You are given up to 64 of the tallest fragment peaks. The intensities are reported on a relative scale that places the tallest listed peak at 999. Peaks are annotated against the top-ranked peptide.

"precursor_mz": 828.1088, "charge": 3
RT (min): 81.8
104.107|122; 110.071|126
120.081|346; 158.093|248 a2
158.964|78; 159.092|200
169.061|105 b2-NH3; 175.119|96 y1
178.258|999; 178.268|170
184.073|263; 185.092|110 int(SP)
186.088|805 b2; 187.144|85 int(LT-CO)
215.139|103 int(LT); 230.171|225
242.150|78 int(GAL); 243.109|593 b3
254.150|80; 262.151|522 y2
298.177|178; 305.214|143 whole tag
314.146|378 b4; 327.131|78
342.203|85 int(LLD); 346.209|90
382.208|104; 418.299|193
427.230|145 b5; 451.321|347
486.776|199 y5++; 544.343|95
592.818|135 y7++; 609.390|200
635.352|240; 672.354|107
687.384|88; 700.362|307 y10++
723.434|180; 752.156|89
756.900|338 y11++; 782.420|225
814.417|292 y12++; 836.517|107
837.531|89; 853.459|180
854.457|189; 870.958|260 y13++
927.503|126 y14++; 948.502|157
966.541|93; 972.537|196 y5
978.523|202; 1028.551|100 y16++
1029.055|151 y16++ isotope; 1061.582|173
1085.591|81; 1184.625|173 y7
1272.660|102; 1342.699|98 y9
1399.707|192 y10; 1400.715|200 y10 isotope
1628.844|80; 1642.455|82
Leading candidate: NAGALTTLLDLGASPDYK[TMTpro]DSR
P(correct): 0.99
Not ruled out: none close
Modified residues: a TMTpro tag on K18 | Calculated monoisotopic mass: 2481.3036 Da | Error: +0.4 ppm | Intensity explained: 50% | Bond coverage: 14 of 20 | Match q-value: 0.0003 | From protein: SH3 and multiple ankyrin repeat domains protein 3 (Shank3, Q4ACU6) | Position in protein: 195-215 | Species: Mus musculus | Precursor neutral mass: 2481.305 Da | Order taken from the database: N1-A2, A13-S14, P15-D16, Y17-D19

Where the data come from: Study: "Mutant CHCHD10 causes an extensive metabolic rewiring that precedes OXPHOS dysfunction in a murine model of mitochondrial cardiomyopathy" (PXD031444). Organism(s): Mus musculus. The sample: material: heart. Protease for the digest: trypsin. Measured on Orbitrap Fusion Lumos (HCD).